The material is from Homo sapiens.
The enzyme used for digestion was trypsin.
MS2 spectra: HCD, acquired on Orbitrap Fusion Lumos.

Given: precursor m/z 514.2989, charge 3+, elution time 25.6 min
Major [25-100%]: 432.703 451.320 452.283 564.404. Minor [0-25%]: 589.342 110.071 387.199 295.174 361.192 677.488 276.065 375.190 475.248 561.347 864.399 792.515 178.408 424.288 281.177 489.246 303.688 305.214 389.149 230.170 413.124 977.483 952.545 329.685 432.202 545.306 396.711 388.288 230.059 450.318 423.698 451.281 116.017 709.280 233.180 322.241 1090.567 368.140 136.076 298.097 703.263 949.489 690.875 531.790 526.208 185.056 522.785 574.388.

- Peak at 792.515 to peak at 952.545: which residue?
  Here the gap is 160.030, a match for cysteine (C) with carbamidomethylation with its residue mass of 160.031.

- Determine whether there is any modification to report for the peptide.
  Yes. To report: a TMTpro tag on the N-terminus, carbamidomethylation on C3 and a TMTpro tag on K7.

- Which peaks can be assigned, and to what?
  {"imm(H)": 110.071, "int C[+57.0215]D": 276.065, "b(2)^2": 295.174, "int HC[+57.0215]": 298.097, "cleaved tag": 305.214, "b(3)^2": 375.190, "int C[+57.0215]DL": 389.149, "int HC[+57.0215]D": 413.124, "b(4)-18^2": 423.698, "a(1)": 424.288, "b(4)^2": 432.703, "y(1)": 451.320, "b(1)": 452.283, "b(5)^2": 489.246, "int HC[+57.0215]DL": 526.208, "y(6)^2": 545.306, "a(2)": 561.347, "y(2)": 564.404, "b(2)": 589.342, "y(3)": 677.488, "y(4)": 792.515, "b(4)": 864.399, "a(5)": 949.489, "y(5)": 952.545, "b(5)": 977.483, "b(6)": 1090.567}

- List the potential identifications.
  [+304.2071]-FHC[+57.0215]DLIK[+304.2071]
Estimated confidence: near certain